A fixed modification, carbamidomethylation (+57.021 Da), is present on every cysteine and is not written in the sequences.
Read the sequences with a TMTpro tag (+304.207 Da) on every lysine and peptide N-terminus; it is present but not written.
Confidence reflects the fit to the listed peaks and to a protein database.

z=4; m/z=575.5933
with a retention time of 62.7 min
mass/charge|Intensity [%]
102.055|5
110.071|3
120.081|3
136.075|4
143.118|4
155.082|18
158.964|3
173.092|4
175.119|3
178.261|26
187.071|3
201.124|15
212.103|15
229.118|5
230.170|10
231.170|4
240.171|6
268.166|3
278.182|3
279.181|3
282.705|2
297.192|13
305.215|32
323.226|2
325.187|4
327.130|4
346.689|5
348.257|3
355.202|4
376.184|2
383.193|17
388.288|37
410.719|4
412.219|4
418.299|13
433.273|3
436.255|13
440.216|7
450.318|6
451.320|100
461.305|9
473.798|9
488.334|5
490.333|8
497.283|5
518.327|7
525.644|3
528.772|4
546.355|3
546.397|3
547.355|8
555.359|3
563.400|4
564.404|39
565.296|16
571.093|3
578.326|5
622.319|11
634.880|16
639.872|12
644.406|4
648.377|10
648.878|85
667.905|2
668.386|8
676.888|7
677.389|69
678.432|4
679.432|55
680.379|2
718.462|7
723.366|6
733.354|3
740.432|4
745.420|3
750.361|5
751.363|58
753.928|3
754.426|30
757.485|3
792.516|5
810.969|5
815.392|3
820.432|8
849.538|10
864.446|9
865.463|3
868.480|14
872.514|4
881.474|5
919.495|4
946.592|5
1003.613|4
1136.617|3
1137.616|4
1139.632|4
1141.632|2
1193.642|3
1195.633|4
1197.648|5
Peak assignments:
* 102.055 = immonium E
* 155.082 = int GP
* 187.071 = int EG
* 201.124 = int ID-CO
* 212.103 = int GPG
* 229.118 = int ID
* 268.166 = int PGI
* 282.705 = y2++
* 305.215 = cleaved tag
* 325.187 = int GPGI
* 383.193 = int PGID
* 436.255 = b1
* 451.320 = y1
* 473.798 = y6++
* 490.333 = int KG
* 546.397 = y2-H2O
* 564.404 = y2
* 565.296 = b2
* 571.093 = prec-H2O++++
* 622.319 = b3
* 639.872 = b6-H2O++
* 644.406 = int KGPG
* 648.878 = b6++
* 668.386 = b7-H2O++
* 677.389 = b7++
* 679.432 = y3
* 718.462 = y8++
* 723.366 = a4
* 733.354 = b4-H2O
* 745.420 = b9-H2O++
* 751.363 = b4
* 754.426 = b9++
* 792.516 = y4
* 810.969 = b10++
* 849.538 = y5
* 864.446 = b5
* 868.480 = b11++
* 946.592 = y6
* 1003.613 = y7
ID: MEGELKGPGIDIK (99%)
PTMs: only the fixed ones | Calculated monoisotopic mass: 2298.3439 Da | Cleavages seen: 12 of 12 | Measured neutral mass: 2298.344 Da

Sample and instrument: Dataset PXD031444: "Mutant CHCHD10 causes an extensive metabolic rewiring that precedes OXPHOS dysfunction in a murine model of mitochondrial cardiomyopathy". The sample analysed here came from Mus musculus. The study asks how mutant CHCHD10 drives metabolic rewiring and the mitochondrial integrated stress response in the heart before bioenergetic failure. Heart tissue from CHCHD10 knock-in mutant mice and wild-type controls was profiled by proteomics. Recorded for this sample: material: heart. The proteins had been digested by trypsin. The mass spectrometer used was Orbitrap Fusion Lumos, with HCD as the fragmentation method.